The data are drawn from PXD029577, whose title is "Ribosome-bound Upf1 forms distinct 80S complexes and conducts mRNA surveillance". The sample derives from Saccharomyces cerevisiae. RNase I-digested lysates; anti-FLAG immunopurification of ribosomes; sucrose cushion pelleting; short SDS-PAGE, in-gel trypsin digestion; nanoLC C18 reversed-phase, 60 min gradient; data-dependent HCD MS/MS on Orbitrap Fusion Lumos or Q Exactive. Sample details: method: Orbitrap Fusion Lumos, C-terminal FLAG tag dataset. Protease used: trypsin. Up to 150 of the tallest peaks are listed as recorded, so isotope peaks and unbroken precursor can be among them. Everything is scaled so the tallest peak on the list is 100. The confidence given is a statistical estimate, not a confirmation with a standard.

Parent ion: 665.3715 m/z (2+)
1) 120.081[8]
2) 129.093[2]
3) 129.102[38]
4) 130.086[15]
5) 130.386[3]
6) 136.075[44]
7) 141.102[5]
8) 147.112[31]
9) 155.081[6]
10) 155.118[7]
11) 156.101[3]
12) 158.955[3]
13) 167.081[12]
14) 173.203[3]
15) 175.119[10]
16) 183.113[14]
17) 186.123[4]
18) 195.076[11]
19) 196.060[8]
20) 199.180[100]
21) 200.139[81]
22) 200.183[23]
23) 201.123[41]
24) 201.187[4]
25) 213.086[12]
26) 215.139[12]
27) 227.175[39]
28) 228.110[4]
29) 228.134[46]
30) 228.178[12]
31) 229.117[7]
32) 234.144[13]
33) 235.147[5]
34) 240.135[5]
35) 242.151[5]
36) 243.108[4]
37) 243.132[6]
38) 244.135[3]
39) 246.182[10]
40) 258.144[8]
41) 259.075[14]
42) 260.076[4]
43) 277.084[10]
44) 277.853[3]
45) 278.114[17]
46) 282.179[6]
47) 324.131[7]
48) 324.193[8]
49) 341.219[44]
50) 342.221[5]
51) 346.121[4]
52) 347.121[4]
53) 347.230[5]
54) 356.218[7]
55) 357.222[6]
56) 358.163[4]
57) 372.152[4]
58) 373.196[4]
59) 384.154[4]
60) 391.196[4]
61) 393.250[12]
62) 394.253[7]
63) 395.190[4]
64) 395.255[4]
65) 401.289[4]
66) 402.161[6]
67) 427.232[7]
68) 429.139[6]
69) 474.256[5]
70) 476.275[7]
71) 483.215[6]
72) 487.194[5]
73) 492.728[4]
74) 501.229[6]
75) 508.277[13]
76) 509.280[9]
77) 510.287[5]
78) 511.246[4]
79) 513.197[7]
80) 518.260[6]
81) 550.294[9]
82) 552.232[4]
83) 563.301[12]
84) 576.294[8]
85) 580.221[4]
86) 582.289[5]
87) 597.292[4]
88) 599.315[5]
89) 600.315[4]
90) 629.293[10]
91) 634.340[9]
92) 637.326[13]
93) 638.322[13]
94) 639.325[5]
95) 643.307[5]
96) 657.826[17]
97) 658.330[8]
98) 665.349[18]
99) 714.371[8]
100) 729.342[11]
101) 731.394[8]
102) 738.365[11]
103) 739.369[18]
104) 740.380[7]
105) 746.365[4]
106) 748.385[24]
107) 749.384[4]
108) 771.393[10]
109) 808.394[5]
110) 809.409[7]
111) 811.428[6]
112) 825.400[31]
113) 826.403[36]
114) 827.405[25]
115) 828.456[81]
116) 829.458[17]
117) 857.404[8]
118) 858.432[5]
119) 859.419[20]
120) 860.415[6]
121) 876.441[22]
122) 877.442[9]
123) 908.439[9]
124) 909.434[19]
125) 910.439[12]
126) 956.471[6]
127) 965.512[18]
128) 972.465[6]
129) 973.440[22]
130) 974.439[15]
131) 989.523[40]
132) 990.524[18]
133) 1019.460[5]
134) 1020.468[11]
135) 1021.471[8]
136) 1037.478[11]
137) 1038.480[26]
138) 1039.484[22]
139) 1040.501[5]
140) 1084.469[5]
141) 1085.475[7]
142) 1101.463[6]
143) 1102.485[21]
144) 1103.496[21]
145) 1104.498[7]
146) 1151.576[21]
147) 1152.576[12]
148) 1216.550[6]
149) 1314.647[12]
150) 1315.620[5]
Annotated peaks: y1 +K = 147.112 | y2 +S = 234.144 | y3 +I = 347.230 | y4 +E = 476.275 | y5 +S = 563.301 | y6 +A = 634.340 | y7 +N = 748.385 | y8 +Q = 876.441 | y9 +L = 989.523 | b2 +NL = 228.134 | b3 +L = 341.219 | y1-H2O = 129.102 | y1-NH3 = 130.086 | y8-H2O = 858.432 | y8-NH3 = 859.419 | b3-NH3 = 324.193 | b9-H2O = 965.512 | a2 = 200.139 | internal-NASE = 402.161 | internal-LQNA = 427.232 | y2 isotope = 235.147 | b3 isotope = 342.221 | y7 isotope = 749.384 | y8-NH3 isotope = 860.415 | y8 isotope = 877.442 | y9 isotope = 990.524
Candidates, best first: {"NLLLQNASEISK": 0.99}
Mods: none
Error: -1.2 ppm
Source protein: GTPase-activating protein GYP8 (GYP8, P43570)
Precursor neutral mass: 1328.728 Da
Order taken from the database: N1-L2